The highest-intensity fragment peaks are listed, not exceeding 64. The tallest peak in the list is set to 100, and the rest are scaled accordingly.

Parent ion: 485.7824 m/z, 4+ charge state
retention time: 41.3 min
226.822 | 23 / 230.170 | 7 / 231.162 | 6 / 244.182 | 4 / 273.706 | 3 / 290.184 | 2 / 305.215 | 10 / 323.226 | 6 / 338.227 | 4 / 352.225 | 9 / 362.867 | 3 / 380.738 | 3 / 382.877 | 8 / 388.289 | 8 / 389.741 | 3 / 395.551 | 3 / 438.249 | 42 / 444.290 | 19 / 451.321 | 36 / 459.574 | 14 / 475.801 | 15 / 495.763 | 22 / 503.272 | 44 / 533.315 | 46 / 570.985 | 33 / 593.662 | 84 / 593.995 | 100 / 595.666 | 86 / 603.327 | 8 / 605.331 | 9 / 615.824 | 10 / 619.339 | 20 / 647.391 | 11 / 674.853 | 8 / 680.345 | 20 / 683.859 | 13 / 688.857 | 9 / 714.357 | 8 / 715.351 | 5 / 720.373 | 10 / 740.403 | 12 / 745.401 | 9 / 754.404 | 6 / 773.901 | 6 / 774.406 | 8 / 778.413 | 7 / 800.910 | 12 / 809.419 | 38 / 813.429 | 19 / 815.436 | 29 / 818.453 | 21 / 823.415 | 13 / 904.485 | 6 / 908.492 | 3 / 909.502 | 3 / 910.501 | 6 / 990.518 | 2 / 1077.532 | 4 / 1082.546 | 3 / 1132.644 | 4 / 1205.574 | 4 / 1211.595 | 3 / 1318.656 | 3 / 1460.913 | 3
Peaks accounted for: {"451.321": "y1 +K(+304.21)", "475.801": "y5++", "533.315": "y6++ +D", "619.339": "y8++ +GD", "683.859": "y9++ +E", "740.403": "y10++ +I", "231.162": "b1++ +(+304.21)-R", "352.225": "b3++ +IE", "380.738": "b4++ +G", "438.249": "b5++ +D", "990.518": "b6 +D", "495.763": "b6++", "382.877": "b7+++ +R", "688.857": "b9++ +TE", "459.574": "b9+++", "745.401": "b10++ +L", "674.853": "y9-H2O++", "615.824": "b8-NH3++", "680.345": "b9-NH3++", "305.215": "whole tag"}
Peptide: (+304.21)-RIEGDDRTELK(+304.21) - 99%
PTMs: a TMTpro tag on the N-terminus and a TMTpro tag on K11
Elemental formula: C70[13C]14H144N20[15N]4O27
Error: +1.1 ppm
Matched intensity: 32%
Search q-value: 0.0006
Observed mass: 1939.100 Da
Residues whose order the peaks leave open: T8-E9

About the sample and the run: The peptides result from digestion with trypsin. Measurements were performed with Orbitrap Fusion Lumos as the instrument.